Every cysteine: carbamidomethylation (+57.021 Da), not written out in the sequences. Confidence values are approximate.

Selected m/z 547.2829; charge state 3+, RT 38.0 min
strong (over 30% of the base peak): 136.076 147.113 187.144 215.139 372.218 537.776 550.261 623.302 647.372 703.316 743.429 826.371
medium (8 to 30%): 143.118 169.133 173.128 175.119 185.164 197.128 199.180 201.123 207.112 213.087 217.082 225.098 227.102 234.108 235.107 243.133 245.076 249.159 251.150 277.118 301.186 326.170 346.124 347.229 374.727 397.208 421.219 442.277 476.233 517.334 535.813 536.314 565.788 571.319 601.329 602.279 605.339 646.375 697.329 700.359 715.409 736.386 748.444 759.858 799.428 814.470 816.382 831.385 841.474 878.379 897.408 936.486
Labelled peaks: 147.113 [y1], 225.098 [b2], 326.170 [internal-PVE], 347.229 [y3], 372.218 [y7²⁺], 397.208 [internal-PEGI], 421.219 [b4], 517.334 [y5], 550.261 [b5], 602.279 [internal-PVEFE], 646.375 [y6], 697.329 [b6], 743.429 [y7], 814.470 [y8], 826.371 [b7], 897.408 [b8]
Putative IDs: {"SHPVEFEAPEGITVK": "high, 99%"}
Bonds covered: 10 of 14; Precursor neutral mass: 1638.827 Da; Residues the ladder does not order: S1-H2, P3-V4, G11-I12, T13-V14

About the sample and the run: For digestion, trypsin was used. Instrument: Orbitrap Fusion, HCD.